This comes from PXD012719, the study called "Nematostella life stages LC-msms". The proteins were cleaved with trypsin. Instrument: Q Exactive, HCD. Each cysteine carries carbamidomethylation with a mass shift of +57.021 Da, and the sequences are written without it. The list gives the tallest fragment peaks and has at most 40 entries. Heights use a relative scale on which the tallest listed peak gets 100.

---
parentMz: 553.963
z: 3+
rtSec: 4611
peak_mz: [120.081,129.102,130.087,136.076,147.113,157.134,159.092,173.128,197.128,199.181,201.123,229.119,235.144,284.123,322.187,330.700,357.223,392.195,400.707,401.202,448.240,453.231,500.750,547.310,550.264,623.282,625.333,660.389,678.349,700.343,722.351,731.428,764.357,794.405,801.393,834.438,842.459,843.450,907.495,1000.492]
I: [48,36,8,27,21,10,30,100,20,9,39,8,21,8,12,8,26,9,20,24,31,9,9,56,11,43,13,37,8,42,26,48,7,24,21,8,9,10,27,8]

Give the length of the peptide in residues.
15 amino acid residues.

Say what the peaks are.
147.113  y1+ +K
448.240  y4+ +DSV
547.310  y5+ +V
660.389  y6+ +I
330.700  y6++
731.428  y7+ +A
201.123  b2+ +SI
357.223  b3+ +R
700.343  b6+ +PMD
801.393  b7+ +T
401.202  b7++
1000.492  b9+ +QA
500.750  b9++
129.102  y1-H2O+
130.087  y1-NH3+
322.187  y6-NH3++
842.459  y8-NH3+
392.195  b7-H2O++
173.128  a2+

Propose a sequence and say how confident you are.
SIRPMDTQAIVDSVK
Confidence: almost certain

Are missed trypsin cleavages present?
Zero.

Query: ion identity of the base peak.
The ion a2+ accounts for m/z 173.128: the first 2 residues (SI), charge 1+, minus CO.

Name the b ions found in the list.
b2, b3, b6, b7 and b9.

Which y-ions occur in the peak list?
y1, y4, y5, y6 and y7.